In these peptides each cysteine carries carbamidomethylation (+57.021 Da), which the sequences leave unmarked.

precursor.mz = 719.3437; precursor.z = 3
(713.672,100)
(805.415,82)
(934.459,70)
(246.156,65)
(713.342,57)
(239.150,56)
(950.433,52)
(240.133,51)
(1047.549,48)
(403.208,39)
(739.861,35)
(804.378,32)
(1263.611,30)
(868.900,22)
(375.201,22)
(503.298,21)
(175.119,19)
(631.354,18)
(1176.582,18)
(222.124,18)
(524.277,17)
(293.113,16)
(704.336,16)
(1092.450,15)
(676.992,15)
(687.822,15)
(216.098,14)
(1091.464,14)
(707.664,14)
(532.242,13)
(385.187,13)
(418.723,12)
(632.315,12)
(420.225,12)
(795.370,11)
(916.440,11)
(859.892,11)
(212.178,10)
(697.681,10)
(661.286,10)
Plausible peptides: {"QKYEESQSELESSQKEAR": 0.99}
Modified residues: none
Chemical formula: C88H142N26O37
Matched intensity: 90%
Bond coverage: 14 of 17
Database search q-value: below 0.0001
Neutral mass: 2155.009 Da
Residues whose order the peaks leave open: Q1-K2, S6-Q7
Interpreted peaks:
  175.119 y1
  216.098 internal SQ
  239.150 b2-H2O
  240.133 b2-NH3
  246.156 y2
  293.113 internal YE
  375.201 y3
  403.208 y7++
  420.225 b3
  503.298 y4
  524.277 y9++
  532.242 b4-NH3
  631.354 y5
  632.315 y11++
  661.286 b5-NH3
  687.822 y12-NH3++
  713.342 precursor-H2O+++
  713.672 precursor-NH3+++
  739.861 y13++
  795.370 y14-H2O++
  804.378 y14++
  805.415 y7
  859.892 y15-H2O++
  868.900 y15++
  916.440 y8-H2O
  934.459 y8
  950.433 y16++
  1047.549 y9
  1091.464 b9-H2O
  1092.450 b9-NH3
  1176.582 y10
  1263.611 y11

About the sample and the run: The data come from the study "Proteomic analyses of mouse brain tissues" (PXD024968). Taxon: Mus musculus. Tissue proteins run briefly into an SDS-PAGE gel, single band excised, trypsin digested; label-free shotgun LC-MS/MS on a Q Exactive HF; Mascot search against mouse SwissProt. Enzyme used for proteolysis: trypsin. The peptide ions were fragmented by HCD; the mass spectrometer was Q Exactive HF.